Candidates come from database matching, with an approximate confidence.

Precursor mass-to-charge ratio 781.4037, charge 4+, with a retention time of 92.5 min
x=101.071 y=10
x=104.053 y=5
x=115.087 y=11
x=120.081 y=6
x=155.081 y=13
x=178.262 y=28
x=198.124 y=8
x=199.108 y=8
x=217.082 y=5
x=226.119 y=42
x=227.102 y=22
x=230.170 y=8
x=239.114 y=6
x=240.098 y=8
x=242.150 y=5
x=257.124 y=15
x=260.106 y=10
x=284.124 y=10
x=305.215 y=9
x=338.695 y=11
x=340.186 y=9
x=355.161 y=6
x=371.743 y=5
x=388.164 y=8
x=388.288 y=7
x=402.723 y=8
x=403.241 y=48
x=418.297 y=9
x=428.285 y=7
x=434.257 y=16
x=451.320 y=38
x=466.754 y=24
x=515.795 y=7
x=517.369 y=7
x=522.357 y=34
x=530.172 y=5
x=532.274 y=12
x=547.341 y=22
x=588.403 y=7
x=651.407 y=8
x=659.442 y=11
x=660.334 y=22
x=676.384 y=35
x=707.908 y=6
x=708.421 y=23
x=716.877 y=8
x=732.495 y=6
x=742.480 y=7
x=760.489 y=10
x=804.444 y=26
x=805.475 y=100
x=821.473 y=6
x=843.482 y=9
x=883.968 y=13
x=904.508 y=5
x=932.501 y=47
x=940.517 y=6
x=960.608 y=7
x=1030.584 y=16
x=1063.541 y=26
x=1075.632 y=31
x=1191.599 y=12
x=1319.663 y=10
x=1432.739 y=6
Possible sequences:
  (tmtpro)-ELEQQMQQILDDTSEPQPGEAK(tmtpro), confident, 99%
Precursor error: +3.9 ppm; Explained intensity: 66%; From protein: Carnitine O-palmitoyltransferase 1, liver isoform (Cpt1a, P97742); Residues: 358-379; Species: Mus musculus; Observed mass: 3121.586 Da; Residues the ladder does not order: L10-E15, P16-Q17, G19-E20
Explained peaks: y1 +K(tmtpro) = 451.320, y2 +A = 522.357, y4 +GE = 708.421, y5 +P = 805.475, y5++ = 403.241, y7 +PQ = 1030.584, y7++ = 515.795, b1 +(tmtpro)-E = 434.257, b2 +L = 547.341, b3 +E = 676.384, b4 +Q = 804.444, b5 +Q = 932.501, b6 +M = 1063.541, b7 +Q = 1191.599, b8 +Q = 1319.663, b9 +I = 1432.739, a5 = 904.508, int. PG = 155.081, int. PQ-CO = 198.124, int. EP-CO = 199.108, int. DT = 217.082, int. PQ = 226.119, int. EP = 227.102, int. QI = 242.150, int. QQ = 257.124, int. QM = 260.106, int. PGE = 284.124, int. EPQ = 355.161, int. QQM = 388.164, immonium Q = 101.071, immonium M = 104.053, intact tag = 305.215

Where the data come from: The sample under study is from Mus musculus. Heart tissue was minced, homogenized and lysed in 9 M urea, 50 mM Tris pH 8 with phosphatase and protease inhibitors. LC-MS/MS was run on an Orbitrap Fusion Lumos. Recorded for this sample: material: heart. The digesting enzyme was trypsin. The spectra come from Orbitrap Fusion Lumos, and fragmentation was by HCD.